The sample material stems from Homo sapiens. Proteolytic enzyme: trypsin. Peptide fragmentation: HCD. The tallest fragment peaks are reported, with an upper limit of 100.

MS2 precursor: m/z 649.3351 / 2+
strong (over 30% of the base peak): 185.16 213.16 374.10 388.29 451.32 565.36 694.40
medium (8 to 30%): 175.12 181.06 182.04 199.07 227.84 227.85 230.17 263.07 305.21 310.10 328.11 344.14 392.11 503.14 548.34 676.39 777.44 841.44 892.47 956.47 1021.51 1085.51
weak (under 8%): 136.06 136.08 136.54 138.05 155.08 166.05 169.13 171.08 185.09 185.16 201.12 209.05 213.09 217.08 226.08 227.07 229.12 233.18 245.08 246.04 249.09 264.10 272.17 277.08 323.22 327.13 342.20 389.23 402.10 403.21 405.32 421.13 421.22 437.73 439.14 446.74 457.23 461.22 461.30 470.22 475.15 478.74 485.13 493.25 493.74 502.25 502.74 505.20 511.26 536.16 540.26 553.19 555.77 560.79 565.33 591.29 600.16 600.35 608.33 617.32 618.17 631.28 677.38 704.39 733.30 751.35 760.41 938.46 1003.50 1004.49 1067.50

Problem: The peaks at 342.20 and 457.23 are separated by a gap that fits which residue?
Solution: Taking the difference yields 115.03, in agreement with aspartate (D), residue mass 115.03.

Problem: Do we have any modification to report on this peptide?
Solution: Yes. Present: acetylation on the N-terminus, oxidation on M5 and a TMTpro tag on K8.

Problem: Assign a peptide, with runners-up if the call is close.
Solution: (+42.01)-LSVDM(+15.99)ENK(+304.21)
Est. probability: 0.99

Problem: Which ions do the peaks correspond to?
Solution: cleaved tag 305.21 | b3+ 342.20 | int. DM(+15.99)E-H2O 374.10 | y4-CH4SO++ 389.23 | int. DM(+15.99)E 392.11 | y4++ 421.22 | y5-CH4SO++ 446.74 | y1+ 451.32 | b4+ 457.23 | y5-NH3++ 470.22 | y5++ 478.74 | b5-CH4SO+ 540.26 | y2-NH3+ 548.34 | y2+ 565.36 | y3-H2O+ 676.39 | y3-NH3+ 677.38 | y3+ 694.40 | b6+ 733.30 | y4-CH4SO+ 777.44 | y4+ 841.44 | y5-CH4SO+ 892.47 | y5-H2O+ 938.46 | y5+ 956.47

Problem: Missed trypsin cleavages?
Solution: No.

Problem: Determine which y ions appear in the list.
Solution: y1, y2, y3, y4 and y5.